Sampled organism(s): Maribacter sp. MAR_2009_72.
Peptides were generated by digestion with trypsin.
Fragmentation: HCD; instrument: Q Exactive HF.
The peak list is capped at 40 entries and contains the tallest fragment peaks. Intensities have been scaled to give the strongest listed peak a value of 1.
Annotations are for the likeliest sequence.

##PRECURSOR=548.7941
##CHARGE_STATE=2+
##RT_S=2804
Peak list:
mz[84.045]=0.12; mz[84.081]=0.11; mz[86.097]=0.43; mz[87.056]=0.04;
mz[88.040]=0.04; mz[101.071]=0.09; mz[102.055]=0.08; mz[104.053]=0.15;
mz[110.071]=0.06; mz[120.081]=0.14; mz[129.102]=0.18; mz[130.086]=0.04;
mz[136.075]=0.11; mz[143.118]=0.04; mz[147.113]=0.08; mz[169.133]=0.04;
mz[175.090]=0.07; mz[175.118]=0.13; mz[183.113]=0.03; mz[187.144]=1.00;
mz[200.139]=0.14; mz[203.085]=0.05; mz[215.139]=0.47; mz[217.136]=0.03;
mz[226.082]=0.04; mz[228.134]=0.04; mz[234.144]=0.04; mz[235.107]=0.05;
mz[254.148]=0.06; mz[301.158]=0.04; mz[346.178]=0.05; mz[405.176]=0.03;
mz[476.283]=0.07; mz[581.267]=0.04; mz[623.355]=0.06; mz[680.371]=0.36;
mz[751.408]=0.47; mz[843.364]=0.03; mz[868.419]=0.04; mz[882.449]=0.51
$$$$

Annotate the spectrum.
86.097 -> imm L/I | 104.053 -> imm M | 120.081 -> imm F | 175.090 -> int MA-CO | 175.118 -> y1 | 187.144 -> a2 | 203.085 -> int MA | 215.139 -> b2 | 346.178 -> b3 | 476.283 -> y4 | 623.355 -> y5 | 680.371 -> y6 | 751.408 -> y7 | 882.449 -> y8

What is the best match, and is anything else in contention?
TLMAGFTTVR
Match confidence: 0.99

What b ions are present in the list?
b2 and b3.